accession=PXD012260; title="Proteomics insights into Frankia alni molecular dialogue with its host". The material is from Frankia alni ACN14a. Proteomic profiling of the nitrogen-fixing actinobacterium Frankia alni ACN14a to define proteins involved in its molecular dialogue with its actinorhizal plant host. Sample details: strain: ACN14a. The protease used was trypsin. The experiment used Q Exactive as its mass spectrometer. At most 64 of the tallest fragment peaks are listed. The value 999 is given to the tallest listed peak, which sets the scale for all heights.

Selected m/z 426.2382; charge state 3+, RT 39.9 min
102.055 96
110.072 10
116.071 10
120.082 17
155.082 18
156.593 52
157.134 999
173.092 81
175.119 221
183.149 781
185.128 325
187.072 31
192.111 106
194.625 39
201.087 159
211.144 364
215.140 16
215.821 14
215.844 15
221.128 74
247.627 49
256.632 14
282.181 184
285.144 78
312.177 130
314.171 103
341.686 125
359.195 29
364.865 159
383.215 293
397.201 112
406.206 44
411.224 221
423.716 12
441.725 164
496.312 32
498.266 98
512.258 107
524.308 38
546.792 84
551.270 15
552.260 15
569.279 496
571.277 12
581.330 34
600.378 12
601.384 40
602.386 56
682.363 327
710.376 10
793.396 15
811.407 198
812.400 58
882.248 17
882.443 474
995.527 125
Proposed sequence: ALPLAELGEAHR [0.99]
Formula: C56H93N17O17; Precursor mass error: -0.6 ppm; Intensity explained: 93%; Bond coverage: 10 of 11; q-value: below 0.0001; Source protein: Oxidoreductase (FRAAL3434, Q0RK80); Residues: 293-304; Species: Frankia alni; Observed mass: 1275.693 Da
Peak identities: 175.119 is y1, 312.177 is y2, 156.593 is y2(2+), 383.215 is y3, 192.111 is y3(2+), 512.258 is y4, 256.632 is y4(2+), 569.279 is y5, 285.144 is y5(2+), 682.363 is y6, 341.686 is y6(2+), 811.407 is y7, 406.206 is y7(2+), 882.443 is y8, 441.725 is y8(2+), 995.527 is y9, 498.266 is y9(2+), 546.792 is y10(2+), 364.865 is y10(3+), 185.128 is b2, 282.181 is b3, 247.627 is y4-18(2+), 551.270 is y5-18, 793.396 is y7-18, 397.201 is y7-18(2+), 157.134 is a2, 173.092 is internal-AE-28, 183.149 is internal-LP-28, 187.072 is internal-GE, 201.087 is internal-AE, 211.144 is internal-LP, 314.171 is internal-LAE, 411.224 is internal-PLAE, 524.308 is internal-PLAEL, 581.330 is internal-PLAELG, 102.055 is Imm-E, 110.072 is Imm-H